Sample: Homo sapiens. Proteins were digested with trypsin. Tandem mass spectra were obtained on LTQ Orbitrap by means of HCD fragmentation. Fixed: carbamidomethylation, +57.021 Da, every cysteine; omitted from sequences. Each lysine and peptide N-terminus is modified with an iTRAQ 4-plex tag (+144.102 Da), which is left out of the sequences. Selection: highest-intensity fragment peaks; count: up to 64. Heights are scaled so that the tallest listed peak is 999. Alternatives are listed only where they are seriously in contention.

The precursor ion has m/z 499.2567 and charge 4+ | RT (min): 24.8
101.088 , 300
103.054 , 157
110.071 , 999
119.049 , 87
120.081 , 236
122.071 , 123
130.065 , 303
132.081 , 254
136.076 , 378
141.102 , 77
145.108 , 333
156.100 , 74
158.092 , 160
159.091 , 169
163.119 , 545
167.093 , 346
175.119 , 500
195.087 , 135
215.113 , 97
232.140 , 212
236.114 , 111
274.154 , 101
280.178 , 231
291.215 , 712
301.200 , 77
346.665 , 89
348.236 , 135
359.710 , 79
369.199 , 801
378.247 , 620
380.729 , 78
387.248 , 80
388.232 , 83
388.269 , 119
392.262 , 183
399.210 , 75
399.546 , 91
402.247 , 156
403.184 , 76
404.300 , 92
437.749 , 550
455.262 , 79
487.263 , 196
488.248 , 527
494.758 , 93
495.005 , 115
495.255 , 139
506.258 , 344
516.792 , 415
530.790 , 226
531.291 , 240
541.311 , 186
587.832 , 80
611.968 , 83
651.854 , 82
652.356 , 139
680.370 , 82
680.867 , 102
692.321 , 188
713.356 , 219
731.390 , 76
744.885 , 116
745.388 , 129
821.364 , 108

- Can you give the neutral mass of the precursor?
  1992.998 Da, the result of (m/z minus 1.00728) times 4.

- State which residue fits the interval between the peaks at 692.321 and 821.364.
  Between the peaks lies a gap of 129.043, matching glutamate (E), for which the residue mass is 129.043.

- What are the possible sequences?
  {"EVDKNWLEGEHHGR": "99%"}

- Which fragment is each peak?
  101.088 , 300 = none
103.054 , 157 = none
110.071 , 999 = immonium H
119.049 , 87 = none
120.081 , 236 = none
122.071 , 123 = none
130.065 , 303 = none
132.081 , 254 = none
136.076 , 378 = none
141.102 , 77 = none
145.108 , 333 = tag ion
156.100 , 74 = none
158.092 , 160 = y1-NH3
159.091 , 169 = immonium W
163.119 , 545 = none
167.093 , 346 = int(HG-CO)
175.119 , 500 = y1
195.087 , 135 = int(HG)
215.113 , 97 = y2-NH3
232.140 , 212 = y2
236.114 , 111 = none
274.154 , 101 = b1
280.178 , 231 = none
291.215 , 712 = none
301.200 , 77 = none
346.665 , 89 = y6(2+)
348.236 , 135 = none
359.710 , 79 = none
369.199 , 801 = y3
378.247 , 620 = none
380.729 , 78 = b4(2+)
387.248 , 80 = int(KN)
388.232 , 83 = int(DK)
388.269 , 119 = none
392.262 , 183 = none
399.210 , 75 = none
399.546 , 91 = none
402.247 , 156 = none
403.184 , 76 = none
404.300 , 92 = none
437.749 , 550 = b5(2+)
455.262 , 79 = none
487.263 , 196 = none
488.248 , 527 = b3
494.758 , 93 = prec-H2O(4+)
495.005 , 115 = prec-NH3(4+)
495.255 , 139 = prec-NH3(4+) M+1
506.258 , 344 = y4
516.792 , 415 = none
530.790 , 226 = b6(2+)
531.291 , 240 = b6(2+) M+1
541.311 , 186 = none
587.832 , 80 = none
611.968 , 83 = none
651.854 , 82 = b8(2+)
652.356 , 139 = none
680.370 , 82 = b9(2+)
680.867 , 102 = b9(2+) M+1
692.321 , 188 = y6
713.356 , 219 = none
731.390 , 76 = none
744.885 , 116 = b10(2+)
745.388 , 129 = y11-NH3(2+)
821.364 , 108 = y7

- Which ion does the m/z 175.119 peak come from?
  For m/z 175.119, the assignment is y1: the last residue (R), charge 1+.

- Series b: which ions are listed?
  b1, b3, b4, b5, b6, b8, b9 and b10.

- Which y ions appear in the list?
  y1, y2, y3, y4, y6 and y7.